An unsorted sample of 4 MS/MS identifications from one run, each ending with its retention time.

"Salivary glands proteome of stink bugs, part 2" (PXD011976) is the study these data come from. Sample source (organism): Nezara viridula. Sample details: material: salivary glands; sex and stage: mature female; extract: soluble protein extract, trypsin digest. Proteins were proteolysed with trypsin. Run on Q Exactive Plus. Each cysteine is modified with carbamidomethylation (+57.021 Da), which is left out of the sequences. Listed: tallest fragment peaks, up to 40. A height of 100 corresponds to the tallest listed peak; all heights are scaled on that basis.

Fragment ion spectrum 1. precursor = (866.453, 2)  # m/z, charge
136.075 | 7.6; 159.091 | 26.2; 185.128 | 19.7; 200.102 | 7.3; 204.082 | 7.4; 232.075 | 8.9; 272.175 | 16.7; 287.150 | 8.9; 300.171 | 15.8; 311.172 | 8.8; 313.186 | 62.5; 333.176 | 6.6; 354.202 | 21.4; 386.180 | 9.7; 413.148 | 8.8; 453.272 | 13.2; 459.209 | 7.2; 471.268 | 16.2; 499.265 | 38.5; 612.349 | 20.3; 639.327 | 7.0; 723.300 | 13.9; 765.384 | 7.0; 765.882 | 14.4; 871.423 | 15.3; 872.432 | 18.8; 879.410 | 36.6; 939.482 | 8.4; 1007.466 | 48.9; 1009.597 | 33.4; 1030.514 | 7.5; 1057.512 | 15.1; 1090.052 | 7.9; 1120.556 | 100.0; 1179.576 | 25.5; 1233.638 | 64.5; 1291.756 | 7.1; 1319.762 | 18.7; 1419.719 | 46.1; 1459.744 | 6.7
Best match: IAQWILQRPNVCAY
Confidence: 99%
Peak identities: 136.08: immonium Y, 159.09: immonium W, 185.13: b2, 200.10: internal AQ, 232.08: internal CA, 272.18: internal WI-CO, 300.17: internal WI, 311.17: internal PNV, 313.19: b3, 386.18: internal AQW, 413.15: y3, 471.27: a4, 499.27: b4, 612.35: b5, 765.88: y12-NH3^2, 879.41: y7, 1007.47: y8, 1009.60: b8, 1120.56: y9, 1233.64: y10, 1291.76: a11, 1319.76: b11, 1419.72: y11
Eluted at 43.2 min

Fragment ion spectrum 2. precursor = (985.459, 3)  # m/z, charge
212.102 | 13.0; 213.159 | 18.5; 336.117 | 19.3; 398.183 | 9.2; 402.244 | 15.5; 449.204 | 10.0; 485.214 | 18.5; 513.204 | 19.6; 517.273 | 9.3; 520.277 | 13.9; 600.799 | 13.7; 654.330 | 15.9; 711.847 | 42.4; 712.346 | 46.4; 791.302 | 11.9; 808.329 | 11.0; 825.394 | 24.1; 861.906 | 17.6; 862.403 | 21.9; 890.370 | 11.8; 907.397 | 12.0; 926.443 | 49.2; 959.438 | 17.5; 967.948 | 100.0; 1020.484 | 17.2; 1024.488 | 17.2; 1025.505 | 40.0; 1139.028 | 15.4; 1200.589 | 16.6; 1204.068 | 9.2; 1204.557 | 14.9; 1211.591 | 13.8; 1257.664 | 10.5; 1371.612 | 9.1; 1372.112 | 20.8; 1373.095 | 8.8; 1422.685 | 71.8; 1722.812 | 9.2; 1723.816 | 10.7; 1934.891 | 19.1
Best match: IVDGYMNNLPN(deam)GGWPNWVTGNHDNLR
Confidence: 98%
Peak identities: 212.10: internal PN, 213.16: b2, 336.12: internal DGY, 398.18: internal WPN, 402.24: y3, 517.27: y4, 654.33: y5, 711.85: y12^2, 712.35: y12^2 iso1, 825.39: y7, 861.91: y15^2, 862.40: y15^2 iso1, 890.37: b8-NH3, 907.40: b8, 926.44: y8, 959.44: y17-NH3^2, 967.95: y17^2, 1020.48: b9, 1024.49: y18^2, 1025.51: y9, 1211.59: y10, 1371.61: y24^2, 1372.11: y24^2 iso1, 1422.69: y12, 1722.81: y15, 1723.82: y15 iso1, 1934.89: y17
Eluted at 49.4 min

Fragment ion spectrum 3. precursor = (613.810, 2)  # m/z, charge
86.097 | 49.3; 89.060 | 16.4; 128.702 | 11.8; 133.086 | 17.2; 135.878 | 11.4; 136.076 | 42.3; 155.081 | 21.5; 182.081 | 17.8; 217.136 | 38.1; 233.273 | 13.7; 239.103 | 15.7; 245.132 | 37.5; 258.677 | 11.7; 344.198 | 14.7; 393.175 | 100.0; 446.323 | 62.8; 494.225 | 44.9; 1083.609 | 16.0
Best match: MLVLFETPGGY
Confidence: 99%
Peak identities: 86.10: immonium L/I, 136.08: immonium Y, 155.08: internal PG, 182.08: y1, 217.14: a2, 239.10: y2, 245.13: b2, 344.20: b3, 393.18: y4, 494.23: y5
Eluted at 55.3 min

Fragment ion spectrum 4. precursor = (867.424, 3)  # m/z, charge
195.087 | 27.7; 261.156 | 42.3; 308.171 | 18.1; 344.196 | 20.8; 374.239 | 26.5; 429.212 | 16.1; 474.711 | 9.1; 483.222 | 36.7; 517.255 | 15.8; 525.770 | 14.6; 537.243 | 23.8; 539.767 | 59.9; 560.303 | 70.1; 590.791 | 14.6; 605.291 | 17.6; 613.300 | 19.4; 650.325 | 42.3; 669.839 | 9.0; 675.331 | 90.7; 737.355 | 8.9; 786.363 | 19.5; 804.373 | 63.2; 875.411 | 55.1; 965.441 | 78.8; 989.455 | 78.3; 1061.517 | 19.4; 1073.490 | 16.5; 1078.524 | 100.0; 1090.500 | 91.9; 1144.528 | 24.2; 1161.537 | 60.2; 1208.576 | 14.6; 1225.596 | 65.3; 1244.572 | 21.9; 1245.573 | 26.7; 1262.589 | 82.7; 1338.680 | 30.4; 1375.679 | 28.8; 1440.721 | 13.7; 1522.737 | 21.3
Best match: GHLDNISNNLFLTATNAEN(deam)GELNK
Confidence: 99%
Peak identities: 195.09: b2, 261.16: y2, 308.17: b3, 374.24: y3, 429.21: internal NISN, 474.71: b9-NH3^2, 483.22: b9^2, 537.24: b5, 539.77: b10^2, 560.30: y5, 613.30: b11^2, 650.33: b6, 669.84: b12^2, 675.33: y6, 737.36: b7, 786.36: y7-H2O, 804.37: y7, 875.41: y8, 965.44: b9, 989.46: y9, 1078.52: b10, 1090.50: y10, 1161.54: y11, 1208.58: b11-NH3, 1225.60: b11, 1244.57: y12-H2O, 1245.57: y12-H2O iso1, 1262.59: y12, 1338.68: b12, 1375.68: y13, 1522.74: y14
Eluted at 40.8 min